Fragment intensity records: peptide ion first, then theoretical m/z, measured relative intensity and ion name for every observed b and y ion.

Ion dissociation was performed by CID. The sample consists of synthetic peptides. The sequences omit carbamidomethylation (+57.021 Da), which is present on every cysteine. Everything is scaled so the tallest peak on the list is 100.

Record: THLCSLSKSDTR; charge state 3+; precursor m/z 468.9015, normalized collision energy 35
-----
565.269,100 <b10++>;
276.167,79 <y2>;
583.795,35 <y10++>;
239.114,15 <b2>;
527.253,8 <y9++>;
352.198,5 <b3>;
478.226,5 <y4>;
693.353,3 <y6>;
712.345,3 <b6>;
799.377,3 <b7>;
347.180,2 <y6++>;
599.261,2 <b5>;
893.469,2 <y8>;
507.755,1 <b9++>;
512.229,1 <b4>;
606.321,1 <y5>;
652.325,1 <y11++>
-----

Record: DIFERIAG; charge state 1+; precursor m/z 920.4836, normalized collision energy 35
-----
805.457,100 <y7>;
416.262,17 <y4>;
661.330,17 <b5>;
845.452,8 <b7>;
692.373,4 <y6>;
774.414,4 <b6>;
376.187,2 <b3>;
505.229,2 <b4>;
545.304,2 <y5>
-----

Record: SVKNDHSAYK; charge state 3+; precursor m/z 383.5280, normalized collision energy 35
-----
481.738,100 <y8++>;
468.245,29 <y4>;
341.169,18 <b6++>;
501.736,16 <b9++>;
187.108,14 <b2>;
303.156,13 <y5++>;
417.691,9 <y7++>;
147.113,7 <y1>;
310.176,7 <y2>;
544.273,7 <b5>;
315.203,4 <b3>;
420.204,4 <b8++>;
834.374,4 <y7>;
360.669,3 <y6++>;
531.272,3 <y9++>;
605.304,2 <y5>;
429.246,1 <b4>
-----

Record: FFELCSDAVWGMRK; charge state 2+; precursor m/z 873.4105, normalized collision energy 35
-----
847.461,100 <y7>;
677.355,83 <y5>;
1209.550,68 <y10>;
1049.520,58 <y9>;
661.821,53 <y11++>;
726.342,50 <y12++>;
491.276,39 <y4>;
776.424,29 <y6>;
962.488,28 <y8>;
424.187,25 <b3>;
800.358,25 <b13++>;
1322.634,23 <y11>;
899.360,21 <b7>;
799.876,20 <y13++>;
295.144,15 <b2>;
537.271,14 <b4>;
1069.466,13 <b9>;
605.279,10 <y10++>;
1255.545,10 <b10>;
1451.677,10 <y12>;
784.333,9 <b6>;
970.398,9 <b8>;
434.254,8 <y3>;
697.301,8 <b5>;
303.214,7 <y2>;
525.263,4 <y9++>;
1443.607,4 <b12>;
1599.708,4 <b13>;
1312.567,3 <b11>;
481.747,2 <y8++>;
1598.745,1 <y13>
-----

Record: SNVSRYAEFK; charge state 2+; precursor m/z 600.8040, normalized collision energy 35
-----
907.427,100 <b8>;
294.181,39 <y2>;
1054.495,24 <b9>;
778.384,10 <b7>;
900.457,9 <y7>;
500.267,6 <y8++>;
202.082,5 <b2>;
544.284,4 <b5>;
999.526,4 <y8>;
557.288,3 <y9++>;
657.324,3 <y5>;
707.347,3 <b6>;
423.224,2 <y3>;
450.732,2 <y7++>;
494.261,2 <y4>;
301.151,1 <b3>;
813.425,1 <y6>
-----

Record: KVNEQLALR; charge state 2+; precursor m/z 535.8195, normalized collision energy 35
-----
843.468,100 <y7>;
942.537,59 <y8>;
600.383,27 <y5>;
729.425,15 <y6>;
472.324,14 <y4>;
359.240,10 <y3>;
896.520,9 <b8>;
471.256,8 <b4>;
175.119,6 <y1>;
288.203,6 <y2>;
783.436,6 <b7>;
712.399,5 <b6>;
228.171,4 <b2>;
342.214,2 <b3>;
599.315,1 <b5>
-----